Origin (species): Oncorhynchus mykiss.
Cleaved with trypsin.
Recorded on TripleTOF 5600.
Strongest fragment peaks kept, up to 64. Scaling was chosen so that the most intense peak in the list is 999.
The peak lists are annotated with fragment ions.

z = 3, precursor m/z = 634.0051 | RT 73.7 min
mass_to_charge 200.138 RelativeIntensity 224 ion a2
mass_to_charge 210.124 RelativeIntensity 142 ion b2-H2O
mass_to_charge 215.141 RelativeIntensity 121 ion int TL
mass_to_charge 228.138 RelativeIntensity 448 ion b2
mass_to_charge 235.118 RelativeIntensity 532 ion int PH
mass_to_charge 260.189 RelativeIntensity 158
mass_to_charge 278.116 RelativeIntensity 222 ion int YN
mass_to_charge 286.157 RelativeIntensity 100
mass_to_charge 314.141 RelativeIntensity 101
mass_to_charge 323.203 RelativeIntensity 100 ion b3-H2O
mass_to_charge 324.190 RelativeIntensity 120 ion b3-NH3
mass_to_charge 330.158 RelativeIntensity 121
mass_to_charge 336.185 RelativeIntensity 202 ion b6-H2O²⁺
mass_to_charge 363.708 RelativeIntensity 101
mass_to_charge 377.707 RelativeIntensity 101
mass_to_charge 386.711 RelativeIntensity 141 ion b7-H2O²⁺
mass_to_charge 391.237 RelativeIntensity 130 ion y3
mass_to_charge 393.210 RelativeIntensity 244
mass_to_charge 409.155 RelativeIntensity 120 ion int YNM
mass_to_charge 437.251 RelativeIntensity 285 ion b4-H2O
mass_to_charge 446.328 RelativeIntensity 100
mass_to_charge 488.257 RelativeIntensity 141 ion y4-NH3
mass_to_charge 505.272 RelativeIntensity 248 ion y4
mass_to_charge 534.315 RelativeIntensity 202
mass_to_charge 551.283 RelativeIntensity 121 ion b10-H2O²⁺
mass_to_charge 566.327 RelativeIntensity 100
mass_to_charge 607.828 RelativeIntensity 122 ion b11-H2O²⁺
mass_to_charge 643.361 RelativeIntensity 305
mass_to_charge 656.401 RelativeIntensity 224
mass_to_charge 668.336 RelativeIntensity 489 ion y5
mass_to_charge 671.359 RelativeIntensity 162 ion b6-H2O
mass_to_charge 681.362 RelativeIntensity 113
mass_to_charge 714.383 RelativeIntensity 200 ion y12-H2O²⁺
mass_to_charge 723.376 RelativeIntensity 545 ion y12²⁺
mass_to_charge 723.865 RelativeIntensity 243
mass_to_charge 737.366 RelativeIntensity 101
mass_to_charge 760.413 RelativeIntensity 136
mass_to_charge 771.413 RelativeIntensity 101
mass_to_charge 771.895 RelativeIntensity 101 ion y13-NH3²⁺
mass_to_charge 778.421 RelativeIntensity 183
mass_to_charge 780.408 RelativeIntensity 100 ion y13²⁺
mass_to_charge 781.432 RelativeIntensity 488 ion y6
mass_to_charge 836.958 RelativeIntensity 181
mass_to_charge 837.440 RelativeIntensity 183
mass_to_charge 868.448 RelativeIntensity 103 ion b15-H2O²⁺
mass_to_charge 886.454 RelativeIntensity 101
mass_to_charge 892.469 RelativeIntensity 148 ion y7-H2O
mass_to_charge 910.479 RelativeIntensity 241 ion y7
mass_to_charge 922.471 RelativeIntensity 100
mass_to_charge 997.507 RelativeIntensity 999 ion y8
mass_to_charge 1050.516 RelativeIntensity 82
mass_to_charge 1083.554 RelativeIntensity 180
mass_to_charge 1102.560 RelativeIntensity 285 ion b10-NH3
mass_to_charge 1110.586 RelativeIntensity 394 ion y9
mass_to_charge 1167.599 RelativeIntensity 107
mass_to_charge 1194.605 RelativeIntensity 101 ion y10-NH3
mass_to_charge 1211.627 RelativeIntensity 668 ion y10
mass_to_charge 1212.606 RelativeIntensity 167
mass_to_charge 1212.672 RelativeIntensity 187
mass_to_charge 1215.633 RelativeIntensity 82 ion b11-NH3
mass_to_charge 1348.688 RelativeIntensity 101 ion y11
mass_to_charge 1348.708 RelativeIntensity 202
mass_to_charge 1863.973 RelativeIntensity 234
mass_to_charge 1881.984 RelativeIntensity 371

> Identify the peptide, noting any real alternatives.
1. QVLNPHTLSELYNMLK | almost certain, 99%

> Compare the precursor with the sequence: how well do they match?
The calculated m/z is 634.0047, so the error is +0.6 ppm.

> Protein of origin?
Endonuclease domain-containing 1 protein-like (A0A8K9WTC6), residues 262 to 277.

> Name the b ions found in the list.
b2.